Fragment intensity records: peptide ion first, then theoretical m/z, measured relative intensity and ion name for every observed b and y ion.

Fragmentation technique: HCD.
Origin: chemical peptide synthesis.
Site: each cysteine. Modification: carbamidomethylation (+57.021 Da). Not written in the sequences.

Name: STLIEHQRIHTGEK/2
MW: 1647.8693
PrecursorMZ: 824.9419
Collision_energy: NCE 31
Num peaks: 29
147.113 87 y1
189.087 100 b2
302.171 368 b3
333.177 321 y3
415.255 161 b4
434.225 657 y4
544.298 89 b5
553.297 455 y9(2+)
571.283 293 y5
608.333 177 b10(2+)
617.818 229 y10(2+)
658.857 137 b11(2+)
674.360 282 y11(2+)
681.357 90 b6
684.367 116 y6
687.368 122 b12(2+)
730.902 314 y12(2+)
751.889 999 b13(2+)
781.426 79 y13(2+)
809.415 118 b7
840.469 236 y7
965.516 214 b8
968.527 349 y8
1078.600 260 b9
1105.586 418 y9
1215.659 382 b10
1234.629 486 y10
1316.707 63 b11
1347.713 145 y11

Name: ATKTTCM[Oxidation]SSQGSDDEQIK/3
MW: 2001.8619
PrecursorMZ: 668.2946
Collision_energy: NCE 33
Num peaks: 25
147.113 196 y1
173.092 166 b2
260.197 87 y2
332.160 44 b6(2+)
374.180 50 y6(2+)
388.255 81 y3
405.678 73 b7(2+)
449.194 73 b8(2+)
492.710 34 b9(2+)
503.282 77 b5
517.298 120 y4
585.250 45 b11(2+)
632.325 139 y5
663.313 100 b6
747.352 236 y6
810.348 81 b7
834.384 246 y7
891.405 999 y8
897.380 65 b8
915.896 64 y16(2+)
966.420 88 y17(2+)
984.412 72 b9
1019.464 167 y9
1106.496 101 y10
1193.528 88 y11

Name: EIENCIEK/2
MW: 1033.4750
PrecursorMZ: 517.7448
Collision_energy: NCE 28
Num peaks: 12
147.113 314 y1
243.134 140 b2
276.155 304 y2
332.160 15 y5(2+)
389.239 116 y3
396.681 60 y6(2+)
453.223 36 y7(2+)
486.219 14 b4
549.270 320 y4
663.313 634 y5
792.356 999 y6
905.440 14 y7

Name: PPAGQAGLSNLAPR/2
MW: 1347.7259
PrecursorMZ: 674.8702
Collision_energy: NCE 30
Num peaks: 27
175.119 39 y1
195.113 63 b2
266.150 88 b3
272.172 148 y2
323.171 68 b4
343.209 88 y3
451.230 88 b5
456.293 29 y4
513.788 9 y10(2+)
522.267 75 b6
570.336 50 y5
577.817 20 y12(2+)
579.289 25 b7
626.344 999 y13(2+)
657.368 177 y6
692.373 46 b8
770.452 62 y7
779.405 11 b9
827.473 377 y8
893.448 47 b10
898.510 340 y9
1006.532 37 b11
1026.569 80 y10
1077.569 71 b12
1083.591 268 y11
1154.628 258 y12
1251.680 221 y13

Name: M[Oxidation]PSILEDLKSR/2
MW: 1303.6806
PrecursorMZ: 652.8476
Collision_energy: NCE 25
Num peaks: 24
175.119 81 y1
245.095 450 b2
262.151 174 y2
332.127 135 b3
374.203 10 y6(2+)
390.246 105 y3
430.745 73 y7(2+)
445.212 178 b4
487.287 25 y8(2+)
503.330 275 y4
530.803 745 y9(2+)
558.296 179 b5
579.330 318 y10(2+)
618.357 267 y5
687.338 71 b6
747.400 519 y6
802.365 106 b7
860.484 999 y7
915.449 46 b8
973.568 333 y8
1043.544 38 b9
1060.600 377 y9
1130.576 30 b10
1157.652 134 y10

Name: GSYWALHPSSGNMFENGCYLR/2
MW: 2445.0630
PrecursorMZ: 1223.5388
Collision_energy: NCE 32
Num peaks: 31
175.119 53 y1
308.124 22 b3
494.203 43 b4
565.241 155 b5
611.297 18 y4
629.286 24 b12(2+)
668.318 32 y5
678.325 101 b6
782.361 77 y6
815.383 289 b7
816.351 147 y14(2+)
884.880 140 y15(2+)
911.404 26 y7
912.436 19 b8
941.422 23 y16(2+)
976.941 35 y17(2+)
999.468 10 b9
1058.472 37 y8
1069.980 32 y18(2+)
1151.512 9 y19(2+)
1189.513 33 y9
1257.565 10 b12
1360.577 44 y11
1388.605 10 b13
1447.609 54 y12
1534.641 91 y13
1535.674 31 b14
1631.694 999 y14
1768.753 140 y15
1881.837 35 y16
1952.874 19 y17

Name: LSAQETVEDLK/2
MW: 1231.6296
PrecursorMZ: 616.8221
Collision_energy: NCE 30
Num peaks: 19
147.113 312 y1
201.123 759 b2
260.197 491 y2
272.160 73 b3
375.224 219 y3
400.219 170 b4
481.245 175 y8(2+)
504.266 320 y4
516.764 219 y9(2+)
529.262 130 b5
560.280 111 y10(2+)
603.335 303 y5
704.383 640 y6
729.378 40 b7
833.425 999 y7
961.484 354 y8
973.447 58 b9
1032.521 641 y9
1119.553 472 y10

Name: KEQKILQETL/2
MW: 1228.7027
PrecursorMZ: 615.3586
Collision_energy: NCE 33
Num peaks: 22
132.102 454 y1
233.150 999 y2
258.145 132 b2
314.195 14 b5(2+)
362.192 97 y3
370.737 62 b6(2+)
386.203 356 b3
434.766 64 b7(2+)
490.251 107 y4
499.287 448 b8(2+)
514.298 431 b4
549.811 373 b9(2+)
603.335 59 y5
627.382 517 b5
716.419 17 y6
740.466 420 b6
844.514 105 y7
868.525 338 b7
972.572 100 y8
997.568 338 b8
1098.615 56 b9
1101.615 128 y9

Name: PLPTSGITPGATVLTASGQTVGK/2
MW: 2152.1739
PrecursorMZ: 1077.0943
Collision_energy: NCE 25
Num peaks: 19
204.134 74 y2
211.144 84 b2
303.203 46 y3
404.250 61 y4
409.245 71 b4
496.277 84 b5
553.298 77 b6
589.330 64 y6
666.382 313 b7
676.362 80 y7
693.883 64 y15(2+)
747.400 82 y8
767.430 411 b8
848.447 106 y9
961.531 57 y10
972.026 999 y21(2+)
1161.647 63 y12
1386.759 791 y15
1487.806 341 y16

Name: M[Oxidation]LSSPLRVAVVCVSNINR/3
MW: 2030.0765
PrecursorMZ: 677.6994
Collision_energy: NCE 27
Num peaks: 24
175.119 487 y1
261.127 939 b2
289.162 120 y2
348.159 211 b3
431.714 161 y7(2+)
450.752 144 b8(2+)
481.248 86 y8(2+)
486.271 327 b9(2+)
516.289 220 y4
535.805 374 b10(2+)
585.339 138 b11(2+)
603.321 899 y5
665.354 132 b12(2+)
702.389 680 y6
798.954 344 y14(2+)
842.470 267 y15(2+)
862.420 999 y7
871.968 145 b16(2+)
885.986 471 y16(2+)
961.488 499 y8
971.534 230 b9
1060.557 157 y9
1070.603 301 b10
1169.671 140 b11

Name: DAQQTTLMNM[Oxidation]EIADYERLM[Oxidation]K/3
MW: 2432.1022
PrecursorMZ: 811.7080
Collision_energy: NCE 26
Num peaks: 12
147.113 183 y1
187.071 360 b2
315.130 478 b3
443.188 143 b4
544.236 133 b5
772.858 138 y12(2+)
838.378 832 y13(2+)
894.920 437 y14(2+)
945.444 832 y15(2+)
995.968 999 y16(2+)
1041.503 137 y8
1059.997 627 y17(2+)

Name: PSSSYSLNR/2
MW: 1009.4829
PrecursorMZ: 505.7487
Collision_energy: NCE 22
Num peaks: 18
175.119 33 y1
185.092 501 b2
272.124 98 b3
289.162 47 y2
326.674 5 y5(2+)
359.156 98 b4
402.246 66 y3
413.706 31 y7(2+)
457.222 9 y8(2+)
489.278 313 y4
522.219 59 b5
609.251 16 b6
652.341 264 y5
722.336 6 b7
739.373 301 y6
826.405 999 y7
836.378 22 b8
913.437 857 y8